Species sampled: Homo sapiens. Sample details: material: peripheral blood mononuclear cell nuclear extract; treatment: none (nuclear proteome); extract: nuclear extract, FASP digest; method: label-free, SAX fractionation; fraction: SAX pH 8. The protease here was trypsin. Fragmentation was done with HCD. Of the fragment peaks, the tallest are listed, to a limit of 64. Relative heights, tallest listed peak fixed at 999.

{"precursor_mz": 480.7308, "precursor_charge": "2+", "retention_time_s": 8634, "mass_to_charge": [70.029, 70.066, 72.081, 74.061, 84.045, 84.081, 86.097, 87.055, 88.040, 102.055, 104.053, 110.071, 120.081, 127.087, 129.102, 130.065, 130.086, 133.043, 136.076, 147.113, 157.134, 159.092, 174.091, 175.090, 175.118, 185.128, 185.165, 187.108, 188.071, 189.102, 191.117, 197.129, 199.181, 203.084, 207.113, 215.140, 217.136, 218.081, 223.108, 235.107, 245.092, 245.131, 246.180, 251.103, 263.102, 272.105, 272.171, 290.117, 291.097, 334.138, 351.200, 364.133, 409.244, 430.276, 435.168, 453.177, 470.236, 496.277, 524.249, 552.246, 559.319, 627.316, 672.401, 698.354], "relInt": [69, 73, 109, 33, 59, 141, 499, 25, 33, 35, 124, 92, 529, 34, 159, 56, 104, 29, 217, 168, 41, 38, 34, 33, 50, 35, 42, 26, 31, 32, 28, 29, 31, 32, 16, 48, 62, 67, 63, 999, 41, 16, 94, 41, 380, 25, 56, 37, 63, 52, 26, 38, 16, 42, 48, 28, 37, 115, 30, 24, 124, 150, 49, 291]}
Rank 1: N(+0.98)FAMSYVK (0.99)
Modifications: deamidation on N1 | Elemental formula: C44H65N9O13S | Theoretical neutral mass: 959.4423 Da | From protein: Dedicator of cytokinesis protein 2 (DOCK2, Q92608) | Measured neutral mass: 959.447 Da | Order taken from the database: N1-F2
Annotated peaks:
* 72.081 = imm. V
* 84.081 = imm. K-NH3
* 88.040 = a1
* 104.053 = imm. M
* 120.081 = imm. F
* 129.102 = y1-H2O
* 130.086 = y1-NH3
* 136.076 = imm. Y
* 147.113 = y1
* 175.090 = internal-AM-CO
* 203.084 = internal-AM
* 223.108 = internal-SY-CO
* 235.107 = a2
* 245.092 = b2-H2O
* 246.180 = y2
* 251.103 = internal-SY
* 263.102 = b2
* 272.105 = internal-AMS-H2O
* 290.117 = internal-AMS
* 334.138 = b3
* 409.244 = y3
* 453.177 = internal-AMSY
* 496.277 = y4
* 627.316 = y5
* 698.354 = y6